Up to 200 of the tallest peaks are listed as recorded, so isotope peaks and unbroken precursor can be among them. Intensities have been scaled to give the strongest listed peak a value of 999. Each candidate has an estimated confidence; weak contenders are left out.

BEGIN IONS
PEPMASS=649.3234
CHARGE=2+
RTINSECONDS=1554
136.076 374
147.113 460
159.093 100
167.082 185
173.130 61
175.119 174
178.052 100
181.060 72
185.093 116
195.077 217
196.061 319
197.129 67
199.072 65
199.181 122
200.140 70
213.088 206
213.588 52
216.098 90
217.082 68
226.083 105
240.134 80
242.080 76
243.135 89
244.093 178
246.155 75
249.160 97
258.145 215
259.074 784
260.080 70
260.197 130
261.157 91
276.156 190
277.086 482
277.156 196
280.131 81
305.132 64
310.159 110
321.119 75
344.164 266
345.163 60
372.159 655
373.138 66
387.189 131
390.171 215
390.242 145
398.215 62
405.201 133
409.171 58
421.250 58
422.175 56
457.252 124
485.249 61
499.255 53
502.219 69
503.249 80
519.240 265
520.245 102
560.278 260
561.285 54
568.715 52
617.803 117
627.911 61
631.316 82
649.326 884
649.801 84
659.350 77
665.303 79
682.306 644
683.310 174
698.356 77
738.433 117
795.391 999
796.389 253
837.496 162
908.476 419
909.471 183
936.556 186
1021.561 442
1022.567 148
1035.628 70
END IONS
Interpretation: EM[+15.9949]LILYNEEK 99%
Modifications: oxidation on M2; Elemental formula: C57H92N12O20S; Cleavages seen: 8 of 9; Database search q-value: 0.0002; Stretches of unproven order: E1-M2
Peak assignments: imm Y = 136.076, y1 = 147.113, b2-64 = 213.088, int NE-28 = 216.098, int NE-18 = 226.083, int NE = 244.093, int LY-28 = 249.160, y2-18 = 258.145, b2-18 = 259.074, b2-18 iso1 = 260.080, y2 = 276.156, b2 = 277.086, int LY = 277.156, b3-18 = 372.159, int NEE = 373.138, y3-18 = 387.189, b3 = 390.171, int ILY = 390.242, y3 = 405.201, b4-18 = 485.249, y4-17 = 502.219, y4 = 519.240, int LYNE = 520.245, p^2 = 649.326, y5 = 682.306, y5 iso1 = 683.310, y6 = 795.391, y6 iso1 = 796.389, y7 = 908.476, y7 iso1 = 909.471, y8 = 1021.561, y8 iso1 = 1022.567

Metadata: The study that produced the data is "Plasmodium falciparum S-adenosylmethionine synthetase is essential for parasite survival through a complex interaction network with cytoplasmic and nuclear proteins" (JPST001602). Recorded for this sample: organism: Plasmodium falciparum; strain: NF54; extract: streptavidin pull-down of biotinylated proteins; method: nanoLC-MS/MS Orbitrap Exploris 480 DDA positive mode. The proteins were cleaved with trypsin. Ions fragmented via HCD.